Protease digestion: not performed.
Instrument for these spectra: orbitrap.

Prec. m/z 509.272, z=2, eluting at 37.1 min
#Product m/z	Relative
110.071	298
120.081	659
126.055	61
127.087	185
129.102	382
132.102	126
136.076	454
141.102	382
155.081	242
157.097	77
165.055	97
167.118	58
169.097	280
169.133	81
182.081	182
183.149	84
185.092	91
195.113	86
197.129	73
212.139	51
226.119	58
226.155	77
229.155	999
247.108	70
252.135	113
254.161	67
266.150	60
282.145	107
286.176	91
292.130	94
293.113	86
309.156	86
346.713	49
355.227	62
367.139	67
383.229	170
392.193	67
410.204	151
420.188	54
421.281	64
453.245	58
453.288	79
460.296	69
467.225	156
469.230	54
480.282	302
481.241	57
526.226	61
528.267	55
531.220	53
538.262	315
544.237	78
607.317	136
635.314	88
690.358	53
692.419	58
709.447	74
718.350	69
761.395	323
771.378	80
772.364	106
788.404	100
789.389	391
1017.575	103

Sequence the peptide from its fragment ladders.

Precursor m/z = 509.272, charge = 2+, neutral mass = 1016.529 Da.

y ions, from the C-terminus, starting at water plus a proton (19.018):
y1 132.102: +113.084 = L/I
y2 229.155: +97.053 = P
y3 286.176: +57.021 = G
y4 383.229: +97.053 = P
y5 480.282: +97.053 = P
The last y ion falls 537.25 short of MH+, which corresponds to a stretch of undetermined residues

b series, read from the N-terminus, beginning at a proton (1.007):
b2 169.097: +168.090 = a gap that may be A + P (this step gives no order)
b3 266.150: +97.053 = P
b5 481.241: +215.091 = a gap that may be N + T, or Q + S (this step gives no order)
b6 538.262: +57.021 = G
b7 635.314: +97.052 = P
b9 789.389: +154.075 = a gap that may be G + P (this step gives no order)
Last b ion to MH+ minus water: 210.14 = a gap that may be L/I + P (this step gives no order)

The steps fix [168.090]P[215.091]GPPGPL, where a mass stands for residues that they leave open. Read L as L or I.

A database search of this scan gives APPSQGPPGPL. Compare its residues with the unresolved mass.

168.090 Da is AP, whose residues add up to 168.090.
215.091 Da is SQ, whose residues add up to 215.091.
Total: 1016.529 Da calculated, 1016.529 Da from the precursor.

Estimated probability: 0.98
Interpreted peaks:
- y1, 132.102
- a2, 141.102
- b2, 169.097
- y2, 229.155
- internal-GPP, 252.135
- b3, 266.150
- internal-PPS, 282.145
- y3, 286.176
- internal-GPPG, 309.156
- y4, 383.229
- internal-PPSQ, 410.204
- a5, 453.245
- internal-PPSQG, 467.225
- y5, 480.282
- b5, 481.241
- b6, 538.262
- a7, 607.317
- b7, 635.314
- a9, 761.395
- b9-18, 771.378
- b9-17, 772.364
- b9, 789.389